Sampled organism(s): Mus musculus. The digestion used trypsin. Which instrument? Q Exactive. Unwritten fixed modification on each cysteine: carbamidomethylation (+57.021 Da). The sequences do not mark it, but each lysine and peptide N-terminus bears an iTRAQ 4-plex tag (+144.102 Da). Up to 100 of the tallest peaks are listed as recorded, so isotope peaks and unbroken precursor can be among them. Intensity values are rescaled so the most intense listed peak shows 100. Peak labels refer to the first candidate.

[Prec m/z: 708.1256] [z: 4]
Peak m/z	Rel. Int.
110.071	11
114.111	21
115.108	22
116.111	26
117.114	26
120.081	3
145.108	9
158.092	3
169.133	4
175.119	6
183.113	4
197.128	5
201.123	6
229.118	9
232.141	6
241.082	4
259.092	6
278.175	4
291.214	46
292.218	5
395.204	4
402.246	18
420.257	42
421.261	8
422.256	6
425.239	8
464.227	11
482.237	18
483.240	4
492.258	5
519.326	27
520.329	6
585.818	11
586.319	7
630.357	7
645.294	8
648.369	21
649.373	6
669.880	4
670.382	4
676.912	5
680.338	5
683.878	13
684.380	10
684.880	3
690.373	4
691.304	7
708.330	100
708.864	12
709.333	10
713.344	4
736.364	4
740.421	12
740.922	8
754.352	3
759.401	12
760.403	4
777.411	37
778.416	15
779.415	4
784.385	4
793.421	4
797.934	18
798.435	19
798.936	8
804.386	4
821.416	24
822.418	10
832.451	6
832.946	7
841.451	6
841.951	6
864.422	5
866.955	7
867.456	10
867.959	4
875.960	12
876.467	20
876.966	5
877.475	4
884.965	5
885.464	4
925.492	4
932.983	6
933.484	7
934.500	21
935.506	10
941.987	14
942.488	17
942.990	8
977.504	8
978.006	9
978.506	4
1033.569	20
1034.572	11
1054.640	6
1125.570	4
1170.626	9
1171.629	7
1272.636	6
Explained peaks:
291.214  y1 +K
420.257  y2 +E
519.326  y3 +V
648.369  y4 +E
777.411  y5 +E
232.141  b1 +S
395.204  b2 +Y
482.237  b3 +S
821.416  b6 +PEL
934.500  b7 +I
1033.569  b8 +V
1170.626  b9 +H
585.818  b9^2
683.878  b11^2 +PV
740.421  b12^2 +L
797.934  b13^2 +D
841.451  b14^2 +S
884.965  b15^2 +S
941.987  b16^2 +N
977.504  b17^2 +A
402.246  y2-18
630.357  y4-18
759.401  y5-18
464.227  b3-18
832.451  b14-18^2
875.960  b15-18^2
932.983  b16-18^2
793.421  a6
169.133  internal PV-28
197.128  internal PV
201.123  internal LD-28
229.118  internal LD
241.082  internal EE-18
259.092  internal EE
425.239  internal PVLD
110.071  imm(H)
145.108  whole tag
114.111  tag reporter
115.108  tag reporter
116.111  tag reporter
117.114  tag reporter
292.218  y1 iso1
421.261  y2 iso1
483.240  b3 iso1
520.329  y3 iso1
586.319  b9^2 iso1
649.373  y4 iso1
684.380  b11^2 iso1
684.880  b11^2 iso2
740.922  b12^2 iso1
760.403  y5-18 iso1
778.416  y5 iso1
779.415  y5 iso2
798.435  b13^2 iso1
798.936  b13^2 iso2
822.418  b6 iso1
832.946  b14-18^2 iso1
841.951  b14^2 iso1
876.467  b15-18^2 iso1
876.966  b15-18^2 iso2
877.475  b15-18^2 iso3
885.464  b15^2 iso1
933.484  b16-18^2 iso1
935.506  b7 iso1
942.488  b16^2 iso1
942.990  b16^2 iso2
978.006  b17^2 iso1
978.506  b17^2 iso2
1034.572  b8 iso1
1171.629  b9 iso1
Sequence: SYSPELIVHPVLDSSNAVEEVEK
Reliability: confident, 99%
Competing matches: -
Modifications: only the fixed ones
Elemental formula: C120[13C]6H201N29[15N]2O42
Matched intensity: 77%
Cleavages seen: 19 of 22
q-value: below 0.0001
From protein: ATP-dependent (S)-NAD(P)H-hydrate dehydratase (Naxd, Q9CZ42)
Precursor neutral mass: 2828.473 Da